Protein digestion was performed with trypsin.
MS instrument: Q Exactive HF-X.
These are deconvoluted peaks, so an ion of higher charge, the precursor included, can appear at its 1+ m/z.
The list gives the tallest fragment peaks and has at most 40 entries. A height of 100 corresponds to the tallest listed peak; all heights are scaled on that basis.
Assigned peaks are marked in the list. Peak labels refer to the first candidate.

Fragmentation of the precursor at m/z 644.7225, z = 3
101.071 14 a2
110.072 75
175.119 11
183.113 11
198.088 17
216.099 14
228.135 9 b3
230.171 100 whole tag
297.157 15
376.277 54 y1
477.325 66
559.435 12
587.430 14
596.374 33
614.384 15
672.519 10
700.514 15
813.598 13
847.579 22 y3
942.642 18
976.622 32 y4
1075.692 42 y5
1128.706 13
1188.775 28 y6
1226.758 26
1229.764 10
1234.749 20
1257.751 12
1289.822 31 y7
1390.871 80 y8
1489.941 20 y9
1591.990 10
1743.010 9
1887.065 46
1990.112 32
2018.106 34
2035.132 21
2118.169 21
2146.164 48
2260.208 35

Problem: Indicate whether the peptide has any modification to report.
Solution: Yes. On the peptide: a TMT 6/10/11-plex tag on K13 and a TMT 6/10/11-plex tag on K14.

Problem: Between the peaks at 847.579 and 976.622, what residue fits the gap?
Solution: They sit 129.043 apart, and that matches glutamate (E) (residue mass 129.043).

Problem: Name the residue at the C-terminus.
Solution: K, lysine.

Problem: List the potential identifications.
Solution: {"AGVNTVTTLVENK[TMT6plex]K[TMT6plex]": "99%"}

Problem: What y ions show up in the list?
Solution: y1, y3, y4, y5, y6, y7, y8 and y9.

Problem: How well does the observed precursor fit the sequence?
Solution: That is an error of 0.0 ppm, since the calculated m/z is 644.7225.

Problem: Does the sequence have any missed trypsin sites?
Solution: Number missed: 1, directly after K13.

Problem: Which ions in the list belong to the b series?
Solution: b3.